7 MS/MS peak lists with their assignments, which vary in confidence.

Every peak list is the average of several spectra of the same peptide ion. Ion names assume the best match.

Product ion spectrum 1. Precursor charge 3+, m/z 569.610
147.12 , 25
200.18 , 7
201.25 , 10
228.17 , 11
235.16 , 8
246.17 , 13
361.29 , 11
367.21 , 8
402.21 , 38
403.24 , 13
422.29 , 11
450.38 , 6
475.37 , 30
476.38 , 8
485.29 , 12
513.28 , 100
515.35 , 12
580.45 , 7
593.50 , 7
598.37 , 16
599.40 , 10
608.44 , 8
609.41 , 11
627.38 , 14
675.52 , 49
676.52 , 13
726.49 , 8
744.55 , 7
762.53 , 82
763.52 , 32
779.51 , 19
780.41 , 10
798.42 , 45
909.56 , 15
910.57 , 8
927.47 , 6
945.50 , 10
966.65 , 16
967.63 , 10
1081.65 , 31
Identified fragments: y(1) +K = 147.12; y(3) +LT = 361.29; y(4) +N = 475.37; y(6) +SL = 675.52; y(7) +S = 762.53; y(8) +F = 909.56; y(9) +G = 966.65; y(10) +N[+0.9840] = 1081.65; b(4) = 513.28; b(7) +IN[+0.9840]G = 798.42; b(8) +F = 945.50; y(7)-H2O = 744.55; b(3)-H2O = 367.21; b(5)-NH3 = 609.41; b(8)-H2O = 927.47; a(4) = 485.29; y(4) iso1 = 476.38; y(6) iso1 = 676.52; y(7) iso1 = 763.52; y(8) iso1 = 910.57; y(9) iso1 = 967.63
Proposed sequence: HSC[+57.0215]QIN[+0.9840]GFSSLNLTK (fairly high)
Modifications: carbamidomethylation on C3 and deamidation on N6 | Formula: C72H115N21O25S | Monoisotopic mass: 1705.8094 Da | Cleavages seen: 9 of 14

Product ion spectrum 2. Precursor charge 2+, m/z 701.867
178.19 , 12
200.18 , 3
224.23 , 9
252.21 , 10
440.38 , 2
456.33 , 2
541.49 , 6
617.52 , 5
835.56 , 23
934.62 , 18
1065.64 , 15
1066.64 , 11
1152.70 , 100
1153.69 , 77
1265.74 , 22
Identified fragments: y(5) = 617.52; y(7) +AF = 835.56; y(8) +V = 934.62; y(9) +M = 1065.64; y(10) +S = 1152.70; y(11) +L = 1265.74; y(9) iso1 = 1066.64; y(10) iso1 = 1153.69
Proposed sequence: HLSMVAFNNITR (high)
Modifications: none | Formula: C61H99N19O17S | Monoisotopic mass: 1401.7187 Da | Cleavages seen: 6 of 11

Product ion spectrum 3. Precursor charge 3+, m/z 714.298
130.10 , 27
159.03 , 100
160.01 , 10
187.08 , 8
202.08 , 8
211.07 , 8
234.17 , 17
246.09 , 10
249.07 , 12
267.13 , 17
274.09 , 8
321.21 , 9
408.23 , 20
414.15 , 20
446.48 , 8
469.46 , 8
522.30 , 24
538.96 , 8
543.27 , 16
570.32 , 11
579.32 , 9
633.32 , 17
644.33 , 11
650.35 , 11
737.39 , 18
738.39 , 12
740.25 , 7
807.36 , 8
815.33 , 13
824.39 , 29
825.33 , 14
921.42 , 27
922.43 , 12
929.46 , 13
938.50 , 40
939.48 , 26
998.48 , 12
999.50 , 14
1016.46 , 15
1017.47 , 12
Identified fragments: y(2) +SK = 234.17; y(3) +S = 321.21; y(4) +S = 408.23; y(5) +N = 522.30; y(6) +Q = 650.35; y(7) +S = 737.39; y(8) +S = 824.39; b(3) +FEH = 414.15; b(4) +E = 543.27; b(5) +T = 644.33; b(7) +NG = 815.33; b(8) +N = 929.46; b(9) +S = 1016.46; y(1)-NH3 = 130.10; y(6)-NH3 = 633.32; y(8)-NH3 = 807.36; y(9)-H2O = 921.42; a(2) = 249.07; immonium W = 159.03; y(8) iso1 = 825.33; y(9)-H2O iso1 = 922.43; b(9) iso1 = 1017.47
Proposed sequence: FEHETNGNSWN[+0.9840]SSQNSSSK (medium) / FEHETNGNSWNSSQ[+0.9840]NSSSK (very low) / FEHETNGNSWNSSQN[+0.9840]SSSK (very low)
The peaks do not settle the modification site.

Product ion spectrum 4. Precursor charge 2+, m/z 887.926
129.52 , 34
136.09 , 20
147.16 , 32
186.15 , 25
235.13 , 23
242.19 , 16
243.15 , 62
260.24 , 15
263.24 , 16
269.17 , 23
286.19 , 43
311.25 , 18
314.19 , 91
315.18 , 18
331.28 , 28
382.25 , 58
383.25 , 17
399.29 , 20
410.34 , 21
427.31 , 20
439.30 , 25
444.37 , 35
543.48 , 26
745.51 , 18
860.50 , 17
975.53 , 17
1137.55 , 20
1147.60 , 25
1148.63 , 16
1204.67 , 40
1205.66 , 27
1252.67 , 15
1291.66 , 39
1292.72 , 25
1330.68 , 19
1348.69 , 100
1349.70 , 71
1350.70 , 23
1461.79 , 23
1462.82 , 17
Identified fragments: y(1) +K = 147.16; y(2) +L = 260.24; y(3) +A = 331.28; y(4) +I = 444.37; y(5) +V = 543.48; y(7) +SD = 745.51; y(8) +D = 860.50; y(9) +D = 975.53; y(11) +GD = 1147.60; y(12) +G = 1204.67; y(13) +S = 1291.66; y(14) +G = 1348.69; y(15) +L = 1461.79; b(3) +GAN = 243.15; b(4) +A = 314.19; b(5) +L = 427.31; y(2)-H2O = 242.19; y(14)-H2O = 1330.68; b(5)-NH3 = 410.34; a(4) = 286.19; a(5) = 399.29; y(11) iso1 = 1148.63; y(12) iso1 = 1205.66; y(13) iso1 = 1292.72; y(14) iso1 = 1349.70; y(15) iso1 = 1462.82
Proposed sequence: GANALGSGGDDDSDVIALK (high)
Modifications: none | Formula: C72H119N21O31 | Monoisotopic mass: 1773.8381 Da | Cleavages seen: 14 of 18

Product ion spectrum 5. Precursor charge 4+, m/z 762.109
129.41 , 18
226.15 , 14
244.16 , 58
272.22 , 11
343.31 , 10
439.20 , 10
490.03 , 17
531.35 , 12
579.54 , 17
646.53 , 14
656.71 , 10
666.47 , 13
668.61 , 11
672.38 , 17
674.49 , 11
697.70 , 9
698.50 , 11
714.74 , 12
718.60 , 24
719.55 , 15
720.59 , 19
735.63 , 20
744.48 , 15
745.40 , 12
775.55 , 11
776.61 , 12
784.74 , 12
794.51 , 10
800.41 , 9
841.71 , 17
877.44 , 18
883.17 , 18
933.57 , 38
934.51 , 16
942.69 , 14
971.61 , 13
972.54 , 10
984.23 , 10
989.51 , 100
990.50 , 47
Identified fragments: y(2) +PK = 244.16; y(5) +ATD = 531.35; y(6) +D = 646.53; y(9) +GTE = 933.57; b(2) +KP = 226.15; b(6) = 672.38; b(9) +TTD = 989.51; b(14)(2+) = 784.74; b(15)(2+) +N = 841.71; b(17)(2+) +TT = 942.69; b(16)-H2O(2+) = 883.17; b(18)-H2O(2+) = 984.23; y(7) or b(14)-H2O(2+) = 775.55; y(18)-H2O(2+) or b(9)-H2O = 971.61; y(9) iso1 = 934.51; b(9) iso1 = 990.50
Proposed sequence: KPSEETTTDPRPVENTTTQGTEDATDPK (fairly high)
Modifications: none | Formula: C124H201N35O54 | Monoisotopic mass: 3044.4058 Da | Cleavages seen: 10 of 27

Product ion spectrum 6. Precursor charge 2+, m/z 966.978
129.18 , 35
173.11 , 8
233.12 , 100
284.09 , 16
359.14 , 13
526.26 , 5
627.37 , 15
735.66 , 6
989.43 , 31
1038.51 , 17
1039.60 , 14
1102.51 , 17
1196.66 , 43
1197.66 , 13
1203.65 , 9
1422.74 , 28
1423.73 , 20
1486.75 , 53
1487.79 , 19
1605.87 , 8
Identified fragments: y(10) = 989.43; y(11) +I = 1102.51; y(12) +T = 1203.65; y(15) +PEG = 1486.75; y(15)-NH3(2+) = 735.66; a(2) = 233.12; y(15) iso1 = 1487.79
Proposed sequence: FIADPEGTIM[+15.9949]GANGLTGPR (low)

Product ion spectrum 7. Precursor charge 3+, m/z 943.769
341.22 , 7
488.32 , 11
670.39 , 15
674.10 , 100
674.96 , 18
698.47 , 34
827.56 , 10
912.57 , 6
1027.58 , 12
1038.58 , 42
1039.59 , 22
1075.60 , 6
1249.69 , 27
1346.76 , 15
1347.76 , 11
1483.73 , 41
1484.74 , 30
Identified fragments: y(4) = 488.32; y(6) +PI = 698.47; y(9) +PDQ = 1038.58; y(11) +PN = 1249.69; y(12) +P = 1346.76; y(12)(2+) = 674.10; b(6) = 670.39; b(13) = 1483.73; y(9) iso1 = 1039.59; y(12) iso1 = 1347.76; b(13) iso1 = 1484.74
Proposed sequence: GERPDDIQDINDDPPNPDQPISEPR (fairly high)
Modifications: none | Formula: C117H181N35O47 | Monoisotopic mass: 2828.2849 Da | Cleavages seen: 6 of 24

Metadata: Sample species: Zea mays. MS/MS fragmentation: HCD. Fragment m/z values are accurate only to about 0.5.